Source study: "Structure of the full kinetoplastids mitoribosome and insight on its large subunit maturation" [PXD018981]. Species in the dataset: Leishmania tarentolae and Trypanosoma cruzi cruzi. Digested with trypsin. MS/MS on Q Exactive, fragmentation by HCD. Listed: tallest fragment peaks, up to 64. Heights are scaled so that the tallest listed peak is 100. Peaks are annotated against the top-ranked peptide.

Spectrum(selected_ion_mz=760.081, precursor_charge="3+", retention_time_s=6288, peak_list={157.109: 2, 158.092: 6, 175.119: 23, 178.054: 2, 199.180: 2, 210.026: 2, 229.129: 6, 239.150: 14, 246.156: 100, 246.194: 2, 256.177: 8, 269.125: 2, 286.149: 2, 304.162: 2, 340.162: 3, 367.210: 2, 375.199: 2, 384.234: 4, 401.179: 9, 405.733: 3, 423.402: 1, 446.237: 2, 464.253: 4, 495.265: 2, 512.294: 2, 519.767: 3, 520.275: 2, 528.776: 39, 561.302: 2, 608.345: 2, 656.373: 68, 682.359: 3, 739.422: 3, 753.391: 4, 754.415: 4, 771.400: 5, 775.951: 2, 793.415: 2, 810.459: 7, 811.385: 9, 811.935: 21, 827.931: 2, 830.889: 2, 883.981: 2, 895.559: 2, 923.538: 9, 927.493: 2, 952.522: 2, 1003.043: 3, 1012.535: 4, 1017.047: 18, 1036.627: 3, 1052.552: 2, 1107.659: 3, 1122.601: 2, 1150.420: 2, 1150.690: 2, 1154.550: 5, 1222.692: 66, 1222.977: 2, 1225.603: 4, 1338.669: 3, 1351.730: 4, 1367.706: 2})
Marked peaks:
175.119 → y1 +R
246.156 → y2 +A
375.199 → y3 +E
446.237 → y4 +A
656.373 → y6 +PL
771.400 → y7 +D
927.493 → y8 +R
464.253 → y8^2
528.776 → y9^2 +E
883.981 → y16^2
256.177 → b2 +VR
384.234 → b3 +Q
512.294 → b4 +Q
739.422 → b6 +LN
810.459 → b7 +A
405.733 → b7^2
923.538 → b8 +L
1036.627 → b9 +L
1107.659 → b10 +A
1222.692 → b11 +D
1351.730 → b12 +E
754.415 → b13^2 +R
811.935 → b14^2 +D
952.522 → b17^2 +PLA
1017.047 → b18^2 +E
1052.552 → b19^2 +A
157.109 → y1-H2O
158.092 → y1-NH3
229.129 → y2-NH3
753.391 → y7-H2O
519.767 → y9-H2O^2
1154.550 → y10-NH3
1338.669 → y12-NH3
239.150 → b2-NH3
367.210 → b3-NH3
495.265 → b4-NH3
286.149 → int(ER)
401.179 → int(DER)
Peptide call: VRQQLNALLADERDPLAEAR (0.99)
Mods: none
Theoretical neutral mass: 2277.2189 Da
Explained intensity: 88%
From protein: Ribosomal protein S8 (LtaPh_1808100, A0A640KDX6)
Protein's organism: Leishmania tarentolae